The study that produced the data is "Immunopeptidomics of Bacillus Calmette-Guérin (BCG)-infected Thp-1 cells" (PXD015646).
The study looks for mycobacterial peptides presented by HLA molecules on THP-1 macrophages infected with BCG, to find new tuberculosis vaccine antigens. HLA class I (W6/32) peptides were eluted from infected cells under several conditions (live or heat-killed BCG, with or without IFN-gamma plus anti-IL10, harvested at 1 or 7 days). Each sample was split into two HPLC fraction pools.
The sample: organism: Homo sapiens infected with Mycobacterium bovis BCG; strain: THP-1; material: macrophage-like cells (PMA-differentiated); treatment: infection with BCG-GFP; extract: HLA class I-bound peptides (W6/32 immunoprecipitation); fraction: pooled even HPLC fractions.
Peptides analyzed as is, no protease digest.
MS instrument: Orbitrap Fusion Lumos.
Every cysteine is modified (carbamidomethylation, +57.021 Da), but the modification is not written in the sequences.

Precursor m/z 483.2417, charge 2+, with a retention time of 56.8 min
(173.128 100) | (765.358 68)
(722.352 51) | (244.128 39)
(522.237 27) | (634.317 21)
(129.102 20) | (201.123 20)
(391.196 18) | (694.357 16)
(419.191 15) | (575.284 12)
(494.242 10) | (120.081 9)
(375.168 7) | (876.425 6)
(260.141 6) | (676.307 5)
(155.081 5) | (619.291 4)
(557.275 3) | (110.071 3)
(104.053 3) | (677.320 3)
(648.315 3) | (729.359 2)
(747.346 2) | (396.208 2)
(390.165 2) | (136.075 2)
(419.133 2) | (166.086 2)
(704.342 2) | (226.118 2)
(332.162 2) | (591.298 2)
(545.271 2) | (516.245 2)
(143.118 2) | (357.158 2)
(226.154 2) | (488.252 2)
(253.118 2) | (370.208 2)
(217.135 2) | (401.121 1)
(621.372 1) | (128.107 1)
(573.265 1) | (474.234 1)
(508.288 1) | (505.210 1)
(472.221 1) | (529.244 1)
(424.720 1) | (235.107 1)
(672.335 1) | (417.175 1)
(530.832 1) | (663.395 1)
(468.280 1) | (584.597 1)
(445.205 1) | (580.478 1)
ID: SLMKDFPGA
Certainty: firm
PTMs: none
Monoisotopic mass: 964.4688 Da
Precursor error: +0.0 ppm
Matched intensity: 79%
Bond coverage: 5 of 8
From protein: Band 4.1-like protein 2 (EPB41L2, O43491)
Marked peaks: 173.128 [a(2)+]; 765.358 [y(7)+]; 722.352 [b(6)+]; 244.128 [y(3)+]; 522.237 [int(MKDF)]; 634.317 [y(6)+]; 201.123 [b(2)+]; 391.196 [y(4)+]; 694.357 [a(6)+]; 575.284 [b(5)+]; 120.081 [imm F]; 375.168 [int(MKD)]; 876.425 [b(8)+]; 260.141 [int(MK)]; 155.081 [int(PG)]; 557.275 [b(5)-H2O+]; 104.053 [imm M]; 747.346 [y(7)-H2O+]; 704.342 [b(6)-H2O+]; 226.118 [y(3)-H2O+]; 332.162 [b(3)+]; 488.252 [int(LMKD)]; 474.234 [precursor-H2O++]; 417.175 [int(DFPG)]